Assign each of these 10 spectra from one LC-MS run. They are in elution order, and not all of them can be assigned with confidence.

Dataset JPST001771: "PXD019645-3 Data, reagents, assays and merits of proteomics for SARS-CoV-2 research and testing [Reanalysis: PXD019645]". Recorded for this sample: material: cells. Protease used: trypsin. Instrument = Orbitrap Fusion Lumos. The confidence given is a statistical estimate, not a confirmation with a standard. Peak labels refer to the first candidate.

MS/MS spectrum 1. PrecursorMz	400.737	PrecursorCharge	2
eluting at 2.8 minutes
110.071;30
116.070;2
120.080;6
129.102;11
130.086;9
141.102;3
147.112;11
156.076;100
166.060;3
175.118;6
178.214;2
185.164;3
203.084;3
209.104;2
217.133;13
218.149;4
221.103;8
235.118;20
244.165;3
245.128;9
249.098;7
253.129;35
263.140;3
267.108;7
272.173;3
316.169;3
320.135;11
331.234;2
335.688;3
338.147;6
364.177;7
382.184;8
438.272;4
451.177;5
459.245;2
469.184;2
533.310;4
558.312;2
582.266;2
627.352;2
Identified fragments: 147.112 [y1 +K] | 244.165 [y2 +P] | 438.272 [y4 +PP] | 129.102 [y1-18] | 130.086 [y1-17] | 141.102 [a2]
Match: APPPPPPK
How sure: fairly high
Theoretical neutral mass: 799.4592 Da
Matched intensity: 11%
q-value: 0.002

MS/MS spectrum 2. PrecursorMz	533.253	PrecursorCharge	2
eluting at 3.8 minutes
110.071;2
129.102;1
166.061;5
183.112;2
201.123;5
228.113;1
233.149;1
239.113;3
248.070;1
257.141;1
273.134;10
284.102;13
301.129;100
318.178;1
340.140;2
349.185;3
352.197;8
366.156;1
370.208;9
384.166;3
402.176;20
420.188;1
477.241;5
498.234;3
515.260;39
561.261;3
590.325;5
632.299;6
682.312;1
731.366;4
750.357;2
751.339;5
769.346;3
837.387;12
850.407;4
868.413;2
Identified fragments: 349.185 [y3 +SSR] | 477.241 [y4 +Q] | 590.325 [y5 +L] | 750.357 [y6 +C[Carbamidomethyl]] | 837.387 [y7 +S] | 201.123 [a2]
Match: EVSC[Carbamidomethyl]LQSSR
How sure: fairly high
Theoretical neutral mass: 1064.4921 Da
Matched intensity: 11%
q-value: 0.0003

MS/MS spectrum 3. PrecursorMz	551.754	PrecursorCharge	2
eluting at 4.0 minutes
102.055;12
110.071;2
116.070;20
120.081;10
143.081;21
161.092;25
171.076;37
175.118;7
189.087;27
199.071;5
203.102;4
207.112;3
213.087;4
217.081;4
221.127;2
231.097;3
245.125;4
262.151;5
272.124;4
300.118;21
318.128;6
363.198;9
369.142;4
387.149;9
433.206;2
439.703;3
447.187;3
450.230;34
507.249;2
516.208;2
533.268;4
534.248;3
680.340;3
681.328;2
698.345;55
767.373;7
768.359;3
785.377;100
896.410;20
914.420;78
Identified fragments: 175.118 [y1 +R] | 262.151 [y2 +S] | 363.198 [y3 +T] | 450.230 [y4 +S] | 698.345 [y6 +FT] | 785.377 [y7 +S] | 914.420 [y8 +E] | 189.087 [b2 +ST] | 318.128 [b3 +E] | 245.125 [y2-17] | 433.206 [y4-17] | 533.268 [y5-18] | 534.248 [y5-17] | 680.340 [y6-18] | 767.373 [y7-18] | 896.410 [y8-18] | 171.076 [b2-18] | 300.118 [b3-18] | 387.149 [b4-18] | 161.092 [a2] | 199.071 [internal-ES-18] | 203.102 [internal-TE-28] | 213.087 [internal-TE-18] | 217.081 [internal-ES] | 231.097 [internal-TE] | 102.055 [immonium E] | 120.081 [immonium F]
Match: STESFTSTSR
How sure: high
Theoretical neutral mass: 1101.4938 Da
Matched intensity: 87%
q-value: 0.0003

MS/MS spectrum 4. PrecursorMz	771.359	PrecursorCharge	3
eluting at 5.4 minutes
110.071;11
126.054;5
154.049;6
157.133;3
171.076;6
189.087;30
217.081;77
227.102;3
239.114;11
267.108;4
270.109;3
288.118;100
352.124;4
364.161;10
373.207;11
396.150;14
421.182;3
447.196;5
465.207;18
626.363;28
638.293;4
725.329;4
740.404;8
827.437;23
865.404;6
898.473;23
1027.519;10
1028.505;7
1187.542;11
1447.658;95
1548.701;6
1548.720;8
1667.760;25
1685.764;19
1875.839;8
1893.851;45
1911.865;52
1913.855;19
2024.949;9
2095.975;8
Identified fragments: 373.207 [y3 +PEK] | 626.363 [y5 +PR] | 740.404 [y6 +N] | 827.437 [y7 +S] | 898.473 [y8 +A] | 1027.519 [y9 +E] | 1187.542 [y10 +C[Carbamidomethyl]] | 1447.658 [y12 +PY] | 1548.720 [y13 +T] | 1685.764 [y14 +H] | 1911.865 [y16 +PE] | 2024.949 [y17 +L] | 2095.975 [y18 +A] | 217.081 [b2 +SE] | 288.118 [b3 +A] | 865.404 [b8] | 1667.760 [y14-18] | 1893.851 [y16-18] | 270.109 [b3-18] | 189.087 [a2] | 227.102 [internal-PE] | 239.114 [internal-HT] | 267.108 [internal-EH] | 364.161 [internal-PEH] | 465.207 [internal-PEHT] | 725.329 [internal-PEHTPY] | 110.071 [immonium H]
Match: SEALPEHTPYC[Carbamidomethyl]EASNPRPEK
How sure: high
Theoretical neutral mass: 2311.0539 Da
Matched intensity: 88%
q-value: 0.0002

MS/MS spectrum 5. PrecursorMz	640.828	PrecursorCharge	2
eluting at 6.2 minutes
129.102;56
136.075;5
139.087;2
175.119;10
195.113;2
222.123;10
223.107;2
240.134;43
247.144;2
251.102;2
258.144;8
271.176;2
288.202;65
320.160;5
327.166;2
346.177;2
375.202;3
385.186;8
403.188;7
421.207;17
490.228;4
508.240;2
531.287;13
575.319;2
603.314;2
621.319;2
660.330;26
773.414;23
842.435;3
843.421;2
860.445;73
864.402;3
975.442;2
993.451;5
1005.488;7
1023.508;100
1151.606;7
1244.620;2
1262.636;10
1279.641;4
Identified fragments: 175.119 [y1 +R] | 288.202 [y2 +I] | 531.287 [y4 +QD] | 660.330 [y5 +E] | 773.414 [y6 +L] | 860.445 [y7 +S] | 1023.508 [y8 +Y] | 1151.606 [y9 +K] | 258.144 [b2 +EK] | 421.207 [b3 +Y] | 508.240 [b4 +S] | 621.319 [b5 +L] | 993.451 [b8 +EQD] | 271.176 [y2-17] | 842.435 [y7-18] | 843.421 [y7-17] | 240.134 [b2-18] | 490.228 [b4-18] | 603.314 [b5-18] | 975.442 [b8-18] | 223.107 [internal-YS-28] | 251.102 [internal-YS] | 136.075 [immonium Y]
Match: EKYSLEQDIR
How sure: high
Theoretical neutral mass: 1279.6408 Da
Matched intensity: 77%
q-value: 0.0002

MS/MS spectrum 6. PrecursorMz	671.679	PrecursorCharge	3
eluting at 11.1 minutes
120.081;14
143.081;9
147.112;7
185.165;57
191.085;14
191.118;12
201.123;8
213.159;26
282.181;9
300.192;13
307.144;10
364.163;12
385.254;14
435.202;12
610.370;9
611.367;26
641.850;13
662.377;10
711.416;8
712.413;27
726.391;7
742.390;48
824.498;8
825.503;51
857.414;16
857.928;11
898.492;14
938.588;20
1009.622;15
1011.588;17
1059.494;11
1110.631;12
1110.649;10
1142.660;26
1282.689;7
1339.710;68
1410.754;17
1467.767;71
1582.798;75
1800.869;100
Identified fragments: 147.112 [y1 +K] | 307.144 [y2 +C[Carbamidomethyl]] | 364.163 [y3 +G] | 435.202 [y4 +A] | 742.390 [y7 +PPL] | 898.492 [y8 +R] | 1011.588 [y9 +L] | 1110.649 [y10 +V] | 1282.689 [y12 +GD] | 641.850 [y12^2] | 1339.710 [y13 +G] | 1410.754 [y14 +A] | 1467.767 [y15 +G] | 1582.798 [y16 +D] | 857.414 [y17^2 +M] | 1800.869 [y18 +S] | 213.159 [b2 +VL] | 300.192 [b3 +S] | 282.181 [b3-18] | 185.165 [a2] | 201.123 [internal-LS]
Match: VLSMDGAGGDVLRPPLAGC[Carbamidomethyl]K
How sure: high
Theoretical neutral mass: 2012.0183 Da
Matched intensity: 67%
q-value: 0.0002

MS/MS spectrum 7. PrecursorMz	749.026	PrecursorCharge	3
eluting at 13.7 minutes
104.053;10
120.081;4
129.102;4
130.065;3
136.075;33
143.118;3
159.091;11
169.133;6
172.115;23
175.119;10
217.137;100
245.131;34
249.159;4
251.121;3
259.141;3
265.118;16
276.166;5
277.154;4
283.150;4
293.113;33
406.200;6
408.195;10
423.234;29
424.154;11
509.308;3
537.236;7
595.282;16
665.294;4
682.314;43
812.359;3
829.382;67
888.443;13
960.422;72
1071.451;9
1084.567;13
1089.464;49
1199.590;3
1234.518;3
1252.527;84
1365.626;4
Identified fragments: 509.308 [y4] | 888.443 [y7 +SYE] | 1084.567 [y9 +PV] | 1199.590 [y10 +D] | 129.102 [y1-18] | 120.081 [immonium F] | 136.075 [immonium Y] | 159.091 [immonium W]
Match: WTEC[Carbamidomethyl]LWGIDPVSYESFKK
How sure: low

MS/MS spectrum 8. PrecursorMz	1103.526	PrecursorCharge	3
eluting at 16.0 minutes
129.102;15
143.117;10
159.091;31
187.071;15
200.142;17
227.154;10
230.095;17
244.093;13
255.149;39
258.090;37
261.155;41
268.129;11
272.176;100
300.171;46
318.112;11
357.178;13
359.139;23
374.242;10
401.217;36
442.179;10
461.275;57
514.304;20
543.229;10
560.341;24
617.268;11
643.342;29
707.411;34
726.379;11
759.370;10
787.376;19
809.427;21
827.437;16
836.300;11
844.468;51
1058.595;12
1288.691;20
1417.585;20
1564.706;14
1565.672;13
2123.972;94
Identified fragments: 261.155 [y2 +NK] | 374.242 [y3 +I] | 461.275 [y4 +S] | 560.341 [y5 +V] | 707.411 [y6 +F] | 844.468 [y7 +H] | 1058.595 [y9 +TL] | 1288.691 [y11 +TE] | 2123.972 [y18] | 300.171 [b2 +WL] | 617.268 [b5 +MGE] | 787.376 [b7 +GL] | 129.102 [y1-18] | 827.437 [y7-17] | 272.176 [a2] | 187.071 [internal-GE] | 230.095 [internal-PC[Carbamidomethyl]-28] | 244.093 [internal-GEG] | 258.090 [internal-PC[Carbamidomethyl]] | 318.112 [internal-MGE] | 357.178 [internal-GEGL] | 359.139 [internal-PC[Carbamidomethyl]T] | 159.091 [immonium W]
Match: WLMGEGLEGLVPC[Carbamidomethyl]TTTC[Carbamidomethyl]DTETLHFVSINK
How sure: fairly high
Theoretical neutral mass: 3307.5563 Da
Matched intensity: 71%
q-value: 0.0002

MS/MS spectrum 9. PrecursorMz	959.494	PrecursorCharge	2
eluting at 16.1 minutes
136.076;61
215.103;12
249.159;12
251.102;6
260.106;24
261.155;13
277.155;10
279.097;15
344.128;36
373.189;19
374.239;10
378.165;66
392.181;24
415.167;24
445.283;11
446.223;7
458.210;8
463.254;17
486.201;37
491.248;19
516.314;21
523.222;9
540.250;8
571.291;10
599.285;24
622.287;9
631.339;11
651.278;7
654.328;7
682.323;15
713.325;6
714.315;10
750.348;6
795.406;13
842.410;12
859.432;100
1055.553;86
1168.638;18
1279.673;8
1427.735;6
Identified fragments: 261.155 [y2 +NK] | 374.239 [y3 +L] | 516.314 [y5 +AA] | 631.339 [y6 +D] | 859.432 [y8 +PM] | 1055.553 [y10 +PV] | 1168.638 [y11 +L] | 1427.735 [y13 +MQ] | 215.103 [b2 +VD] | 378.165 [b3 +Y] | 491.248 [b4 +I] | 622.287 [b5 +M] | 750.348 [b6 +Q] | 842.410 [y8-17] | 1279.673 [y12-17] | 463.254 [a4] | 249.159 [internal-YI-28] | 251.102 [internal-DY-28] | 260.106 [internal-MQ] | 277.155 [internal-YI] | 279.097 [internal-DY] | 344.128 [internal-PMD] | 373.189 [internal-IMQ] | 392.181 [internal-DYI] | 415.167 [internal-PMDA] | 486.201 [internal-PMDAA] | 523.222 [internal-DYIM] | 540.250 [internal-PVPMD] | 599.285 [internal-PMDAAL] | 136.076 [immonium Y]
Match: VDYIMQLPVPMDAALNK
How sure: high
Theoretical neutral mass: 1916.9740 Da
Matched intensity: 88%
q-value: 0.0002

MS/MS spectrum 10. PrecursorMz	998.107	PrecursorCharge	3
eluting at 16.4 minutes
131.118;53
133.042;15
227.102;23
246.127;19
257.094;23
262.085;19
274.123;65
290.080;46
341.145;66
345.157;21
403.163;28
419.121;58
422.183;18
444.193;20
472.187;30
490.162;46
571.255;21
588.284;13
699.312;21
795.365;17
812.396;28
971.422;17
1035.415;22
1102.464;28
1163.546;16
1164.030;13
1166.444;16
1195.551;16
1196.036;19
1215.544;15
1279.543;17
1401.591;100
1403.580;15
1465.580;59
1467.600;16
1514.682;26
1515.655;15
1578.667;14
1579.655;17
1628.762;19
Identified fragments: 422.183 [y3 +SC[Carbamidomethyl]R] | 1035.415 [y8] | 1166.444 [y9 +M] | 1279.543 [y10 +L] | 1465.580 [y12 +GE] | 1578.667 [y13 +L] | 1195.551 [y20^2] | 274.123 [b2 +IC[Carbamidomethyl]] | 403.163 [b3 +E] | 1215.544 [y10-64] | 1514.682 [y13-64] | 1163.546 [y20-64^2] | 246.127 [a2] | 341.145 [internal-PEN] | 345.157 [internal-NMV] | 472.187 [internal-PENM] | 490.162 [internal-C[Carbamidomethyl]EEA] | 571.255 [internal-PENMV] | 699.312 [internal-PENMVQ] | 133.042 [immonium C(cam)]
Match: IC[Carbamidomethyl]EEAPENMVQLLGELMNQSHM[Oxidation]SC[Carbamidomethyl]R
How sure: fairly high
Theoretical neutral mass: 2991.3017 Da
Matched intensity: 50%
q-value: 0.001